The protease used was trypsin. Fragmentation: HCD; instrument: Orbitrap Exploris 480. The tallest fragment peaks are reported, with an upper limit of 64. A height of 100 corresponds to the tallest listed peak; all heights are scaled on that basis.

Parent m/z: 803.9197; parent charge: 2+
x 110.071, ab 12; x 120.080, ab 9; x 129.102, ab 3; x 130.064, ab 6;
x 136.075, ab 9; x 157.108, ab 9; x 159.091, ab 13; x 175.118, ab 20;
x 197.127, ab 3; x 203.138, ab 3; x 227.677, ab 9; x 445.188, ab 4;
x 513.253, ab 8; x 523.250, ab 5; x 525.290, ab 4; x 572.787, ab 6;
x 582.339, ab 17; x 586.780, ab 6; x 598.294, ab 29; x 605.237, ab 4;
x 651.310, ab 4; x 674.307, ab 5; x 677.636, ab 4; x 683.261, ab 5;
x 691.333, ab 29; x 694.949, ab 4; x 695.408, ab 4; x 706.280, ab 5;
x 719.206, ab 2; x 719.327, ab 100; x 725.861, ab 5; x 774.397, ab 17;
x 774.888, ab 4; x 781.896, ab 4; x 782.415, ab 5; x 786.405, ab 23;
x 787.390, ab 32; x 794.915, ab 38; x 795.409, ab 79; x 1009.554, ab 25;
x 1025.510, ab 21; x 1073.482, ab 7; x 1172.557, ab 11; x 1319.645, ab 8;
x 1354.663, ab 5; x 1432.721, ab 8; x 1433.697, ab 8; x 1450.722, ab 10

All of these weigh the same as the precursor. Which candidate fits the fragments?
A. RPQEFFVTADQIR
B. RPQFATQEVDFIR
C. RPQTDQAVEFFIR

RPQTDQAVEFFIR, listed as C. Ion types: b and y; matched: 5 for A, 7 for B and 12 for C.

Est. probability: 99%
Peak annotations: 120.08 immonium F, 157.11 y1-H2O, 175.12 y1, 513.25 b9++, 582.34 y4, 586.78 b10++, 598.29 b5, 651.31 b11-H2O++, 725.86 y12++, 794.92 precursor-H2O++, 795.41 precursor-NH3++, 1009.55 y8, 1025.51 b9, 1172.56 b10, 1319.65 b11, 1432.72 b12, 1433.70 y12-NH3, 1450.72 y12